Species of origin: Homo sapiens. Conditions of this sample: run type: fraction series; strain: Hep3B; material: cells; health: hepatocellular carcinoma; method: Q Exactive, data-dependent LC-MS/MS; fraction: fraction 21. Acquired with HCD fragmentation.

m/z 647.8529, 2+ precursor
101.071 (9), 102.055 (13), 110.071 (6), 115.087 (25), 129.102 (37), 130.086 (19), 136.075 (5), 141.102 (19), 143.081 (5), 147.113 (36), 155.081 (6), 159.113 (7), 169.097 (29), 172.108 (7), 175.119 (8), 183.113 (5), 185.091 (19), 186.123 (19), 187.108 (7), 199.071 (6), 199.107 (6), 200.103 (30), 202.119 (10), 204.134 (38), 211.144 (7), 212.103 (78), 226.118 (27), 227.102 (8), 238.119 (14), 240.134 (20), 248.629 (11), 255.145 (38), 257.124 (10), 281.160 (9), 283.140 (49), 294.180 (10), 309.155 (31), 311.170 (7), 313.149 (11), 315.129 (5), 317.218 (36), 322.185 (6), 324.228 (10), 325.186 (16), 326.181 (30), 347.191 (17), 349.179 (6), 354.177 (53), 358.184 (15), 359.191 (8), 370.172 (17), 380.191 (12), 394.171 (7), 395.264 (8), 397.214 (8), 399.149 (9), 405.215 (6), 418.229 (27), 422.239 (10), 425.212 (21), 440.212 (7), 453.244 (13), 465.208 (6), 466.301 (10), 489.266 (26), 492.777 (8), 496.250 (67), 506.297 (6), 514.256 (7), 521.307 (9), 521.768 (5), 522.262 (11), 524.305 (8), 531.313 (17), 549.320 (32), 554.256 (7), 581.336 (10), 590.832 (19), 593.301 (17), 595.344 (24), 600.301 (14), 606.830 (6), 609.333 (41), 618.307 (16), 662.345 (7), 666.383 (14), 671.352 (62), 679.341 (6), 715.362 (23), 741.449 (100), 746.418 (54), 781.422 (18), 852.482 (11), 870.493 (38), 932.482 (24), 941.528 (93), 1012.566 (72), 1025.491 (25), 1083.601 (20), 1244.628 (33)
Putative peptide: GGPAAAEPLLAAEK
Est. probability: 99%
Mods: none
Calculated mass: 1293.6929 Da
Mass error: -1.2 ppm
Bonds covered: 10 of 13
Source protein: Vesicle transport protein SFT2C (SFT2D3, Q587I9)
Position in protein: 18-31
Species: Homo sapiens
Observed mass: 1293.691 Da
Residues the ladder does not order: P8-L9, A12-E13
Peaks accounted for:
147.113 y1
347.191 y3
418.229 y4
531.313 y5
741.449 y7
870.493 y8
941.528 y9
1012.566 y10
1083.601 y11
590.832 y12^2+
212.103 b3
283.140 b4
354.177 b5
425.212 b6
554.256 b7
129.102 y1-18
130.086 y1-17
852.482 y8-18
255.145 a4
326.181 a5
226.118 int(GPA)
240.134 int(PAA)
311.170 int(PAAA)
324.228 int(PLL)
395.264 int(PLLA)
440.212 int(PAAAE)
466.301 int(PLLAA)
595.344 int(PLLAAE)
102.055 immonium E